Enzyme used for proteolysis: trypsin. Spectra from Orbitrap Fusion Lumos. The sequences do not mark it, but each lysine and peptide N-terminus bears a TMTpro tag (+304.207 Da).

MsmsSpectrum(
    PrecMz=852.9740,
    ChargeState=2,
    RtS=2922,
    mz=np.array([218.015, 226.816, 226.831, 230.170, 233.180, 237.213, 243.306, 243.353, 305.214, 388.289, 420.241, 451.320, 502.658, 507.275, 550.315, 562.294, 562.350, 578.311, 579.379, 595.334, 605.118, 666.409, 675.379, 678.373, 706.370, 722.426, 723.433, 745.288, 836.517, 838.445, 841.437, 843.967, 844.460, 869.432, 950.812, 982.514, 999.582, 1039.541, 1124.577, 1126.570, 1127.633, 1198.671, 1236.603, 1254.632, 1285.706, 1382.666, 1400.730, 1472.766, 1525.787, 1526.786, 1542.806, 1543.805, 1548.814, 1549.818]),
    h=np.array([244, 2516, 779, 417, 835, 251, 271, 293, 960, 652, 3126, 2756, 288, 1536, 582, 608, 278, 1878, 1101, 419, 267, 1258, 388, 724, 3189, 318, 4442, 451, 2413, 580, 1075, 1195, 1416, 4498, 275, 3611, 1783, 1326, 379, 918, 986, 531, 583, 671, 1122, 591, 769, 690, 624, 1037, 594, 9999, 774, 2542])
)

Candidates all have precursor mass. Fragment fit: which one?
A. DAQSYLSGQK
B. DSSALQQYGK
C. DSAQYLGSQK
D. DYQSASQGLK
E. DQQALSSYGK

Chosen: C (DSAQYLGSQK).

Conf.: 99%
Matched peaks:
305.21: intact tag
420.24: b1
451.32: y1
507.28: b2
550.32: a3
562.35: y2-NH3
578.31: b3
579.38: y2
666.41: y3
678.37: a4
706.37: b4
723.43: y4
836.52: y5
841.44: a5
843.97: prec-H2O(2+)
844.46: prec-NH3(2+)
869.43: b5
982.51: b6
999.58: y6
1039.54: b7
1126.57: b8
1127.63: y7
1198.67: y8
1254.63: b9
1285.71: y9